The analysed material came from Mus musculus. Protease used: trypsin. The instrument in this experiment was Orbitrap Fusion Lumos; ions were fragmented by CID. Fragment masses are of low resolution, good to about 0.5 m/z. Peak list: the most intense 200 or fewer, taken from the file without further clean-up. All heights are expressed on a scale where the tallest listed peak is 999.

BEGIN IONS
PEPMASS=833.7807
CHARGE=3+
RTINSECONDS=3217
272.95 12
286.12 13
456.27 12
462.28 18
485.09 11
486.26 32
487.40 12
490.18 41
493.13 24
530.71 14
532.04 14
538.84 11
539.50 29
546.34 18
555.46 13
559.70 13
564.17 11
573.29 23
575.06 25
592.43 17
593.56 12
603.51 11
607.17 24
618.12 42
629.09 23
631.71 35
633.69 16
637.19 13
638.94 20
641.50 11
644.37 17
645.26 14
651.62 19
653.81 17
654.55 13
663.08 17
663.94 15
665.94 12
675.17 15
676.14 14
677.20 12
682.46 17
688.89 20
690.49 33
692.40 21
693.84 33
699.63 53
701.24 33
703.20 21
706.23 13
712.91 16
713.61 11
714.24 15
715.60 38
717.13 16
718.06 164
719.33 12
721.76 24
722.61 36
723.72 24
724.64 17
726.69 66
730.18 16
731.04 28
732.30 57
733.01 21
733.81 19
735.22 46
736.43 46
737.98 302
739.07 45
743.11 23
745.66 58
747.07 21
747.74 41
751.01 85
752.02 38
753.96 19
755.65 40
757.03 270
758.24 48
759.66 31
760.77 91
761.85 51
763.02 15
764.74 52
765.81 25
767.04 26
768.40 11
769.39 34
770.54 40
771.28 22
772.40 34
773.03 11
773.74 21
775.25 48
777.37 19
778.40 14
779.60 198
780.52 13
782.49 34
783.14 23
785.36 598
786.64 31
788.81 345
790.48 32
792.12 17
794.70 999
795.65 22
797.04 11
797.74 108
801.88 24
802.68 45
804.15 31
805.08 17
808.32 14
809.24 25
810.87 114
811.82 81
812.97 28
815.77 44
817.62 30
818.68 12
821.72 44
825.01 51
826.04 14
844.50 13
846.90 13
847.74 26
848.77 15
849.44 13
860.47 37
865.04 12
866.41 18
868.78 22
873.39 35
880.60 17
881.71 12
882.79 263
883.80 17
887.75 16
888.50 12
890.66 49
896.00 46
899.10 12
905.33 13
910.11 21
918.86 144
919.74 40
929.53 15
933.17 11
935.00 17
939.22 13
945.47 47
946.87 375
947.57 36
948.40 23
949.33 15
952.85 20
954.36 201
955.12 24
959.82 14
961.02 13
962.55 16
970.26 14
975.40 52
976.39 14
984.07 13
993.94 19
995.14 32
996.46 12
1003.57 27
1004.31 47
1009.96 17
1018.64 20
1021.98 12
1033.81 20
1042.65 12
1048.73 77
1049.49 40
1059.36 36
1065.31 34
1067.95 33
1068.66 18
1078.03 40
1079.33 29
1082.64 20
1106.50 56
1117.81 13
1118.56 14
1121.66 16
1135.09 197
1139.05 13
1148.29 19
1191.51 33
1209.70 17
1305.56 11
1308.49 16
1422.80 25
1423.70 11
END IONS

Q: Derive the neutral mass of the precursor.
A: The expression (m/z − 1.00728) × 3 evaluates to 2498.320 Da.

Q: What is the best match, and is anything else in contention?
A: FGC(cam)QVAGK(tmt)K(tmt)C(cam)GLQGFDGIV
Match confidence: 99%
Lower-ranked matches: nothing close

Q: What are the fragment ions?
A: 493.13 (b4); 718.06 (b9++); 737.98 (b16+++); 757.03 (b17+++); 788.81 (b10-H2O++ or b18-H2O+++); 794.70 (b18+++); 797.74 (b10++); 882.79 (b12++); 918.86 (y13++); 946.87 (b13++); 954.36 (y14++); 1135.09 (b17++); 1422.80 (y11); 1423.70 (y11 M+1)

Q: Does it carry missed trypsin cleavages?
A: The sequence shows 2: after K8 and K9.

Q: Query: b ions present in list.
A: b4, b9, b10, b12, b13, b16, b17 and b18.

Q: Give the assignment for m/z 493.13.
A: Peak at m/z 493.13, assigned b4: the first 4 residues (FGCQ), charge 1+.